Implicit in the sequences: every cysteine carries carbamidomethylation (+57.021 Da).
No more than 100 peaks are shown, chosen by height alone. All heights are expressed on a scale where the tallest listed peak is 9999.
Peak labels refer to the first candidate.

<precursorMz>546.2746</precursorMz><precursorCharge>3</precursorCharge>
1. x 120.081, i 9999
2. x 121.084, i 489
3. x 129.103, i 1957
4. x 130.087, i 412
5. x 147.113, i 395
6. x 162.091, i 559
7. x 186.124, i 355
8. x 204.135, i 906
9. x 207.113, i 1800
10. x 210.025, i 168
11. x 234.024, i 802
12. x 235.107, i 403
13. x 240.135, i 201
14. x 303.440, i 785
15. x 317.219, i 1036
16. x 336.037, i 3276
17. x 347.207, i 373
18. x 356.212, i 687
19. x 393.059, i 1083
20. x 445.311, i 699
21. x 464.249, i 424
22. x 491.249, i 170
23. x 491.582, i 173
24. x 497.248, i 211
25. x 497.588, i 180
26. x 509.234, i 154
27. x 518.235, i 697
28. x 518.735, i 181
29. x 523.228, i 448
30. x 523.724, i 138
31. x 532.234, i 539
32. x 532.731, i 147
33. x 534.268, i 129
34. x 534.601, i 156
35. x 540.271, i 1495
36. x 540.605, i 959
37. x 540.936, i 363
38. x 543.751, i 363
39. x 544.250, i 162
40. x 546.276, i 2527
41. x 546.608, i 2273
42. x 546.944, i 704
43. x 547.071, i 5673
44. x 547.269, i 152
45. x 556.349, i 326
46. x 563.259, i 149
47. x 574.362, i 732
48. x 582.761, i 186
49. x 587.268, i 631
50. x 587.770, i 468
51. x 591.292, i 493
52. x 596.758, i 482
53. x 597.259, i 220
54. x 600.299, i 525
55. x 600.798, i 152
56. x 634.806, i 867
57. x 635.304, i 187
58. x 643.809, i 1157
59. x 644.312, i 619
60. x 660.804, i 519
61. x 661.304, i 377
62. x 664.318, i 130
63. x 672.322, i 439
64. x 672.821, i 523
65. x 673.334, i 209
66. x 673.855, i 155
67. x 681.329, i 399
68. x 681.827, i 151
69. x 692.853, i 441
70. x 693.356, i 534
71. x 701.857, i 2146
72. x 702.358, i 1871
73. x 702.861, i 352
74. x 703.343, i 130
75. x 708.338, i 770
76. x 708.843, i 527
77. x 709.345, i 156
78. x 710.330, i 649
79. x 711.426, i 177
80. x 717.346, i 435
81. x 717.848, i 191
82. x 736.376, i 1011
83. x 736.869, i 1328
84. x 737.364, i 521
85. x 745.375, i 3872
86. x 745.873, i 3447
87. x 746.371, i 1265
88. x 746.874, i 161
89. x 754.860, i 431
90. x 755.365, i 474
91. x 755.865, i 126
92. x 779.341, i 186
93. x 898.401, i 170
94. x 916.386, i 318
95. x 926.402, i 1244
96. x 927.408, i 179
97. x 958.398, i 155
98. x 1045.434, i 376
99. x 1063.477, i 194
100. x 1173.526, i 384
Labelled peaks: 147.113 [y1 +K], 204.135 [y2 +G], 317.219 [y3 +L], 445.311 [y4 +K], 574.362 [y5 +E], 356.212 [y6 2+ +H], 464.249 [y8 2+ +SE], 701.857 [y12 2+], 745.375 [y13 2+ +S], 235.107 [b2 +FS], 710.330 [b6], 926.402 [b8 +SE], 532.234 [b9 2+ +H], 596.758 [b10 2+ +E], 660.804 [b11 2+ +K], 717.346 [b12 2+ +L], 129.103 [y1-H2O], 130.087 [y1-NH3], 186.124 [y2-H2O], 556.349 [y5-H2O], 347.207 [y6-H2O 2+], 692.853 [y12-H2O 2+], 736.376 [y13-H2O 2+], 779.341 [b7-H2O], 523.228 [b9-H2O 2+], 708.338 [b12-H2O 2+], 207.113 [a2], 898.401 [a8], 540.271 [precursor-H2O 3+], 546.276 [precursor 3+], 120.081 [immonium F], 121.084 [immonium F M+1], 532.731 [b9 2+ M+1], 540.605 [precursor-H2O 3+ M+1], 540.936 [precursor-H2O 3+ M+2], 546.608 [precursor 3+ M+1], 546.944 [precursor 3+ M+2], 597.259 [b10 2+ M+1], 661.304 [b11 2+ M+1], 693.356 [y12-H2O 2+ M+1], 702.358 [y12 2+ M+1], 702.861 [y12 2+ M+2], 708.843 [b12-H2O 2+ M+1], 709.345 [b12-H2O 2+ M+2], 717.848 [b12 2+ M+1], 745.873 [y13 2+ M+1], 746.371 [y13 2+ M+2], 746.874 [y13 2+ M+3], 927.408 [b8 M+1]
Call: FSGFRDSEHEKLGK, probability 99%
Calculated mass: 1635.8005 Da
Precursor mass error: +0.9 ppm
Matched intensity: 65%
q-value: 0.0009
Species: Drosophila virilis
Order taken from the database: G3-D6, S7-E8

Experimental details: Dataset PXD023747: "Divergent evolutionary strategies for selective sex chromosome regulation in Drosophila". Source organism: Drosophila virilis. The study asks how the dosage compensation complex selects X-chromosome binding sites in Drosophila virilis compared with D. melanogaster. FLAG-tagged virilis MSL2 was affinity-purified and its interacting proteins identified by label-free mass spectrometry against FLAG-only control pull-downs, with 4 biological replicates each. Conditions of this sample: treatment: FLAG-only control pull-down; extract: anti-FLAG affinity purification, on-bead tryptic digest. The digest was prepared with trypsin. Data were collected with HCD fragmentation on Q Exactive HF.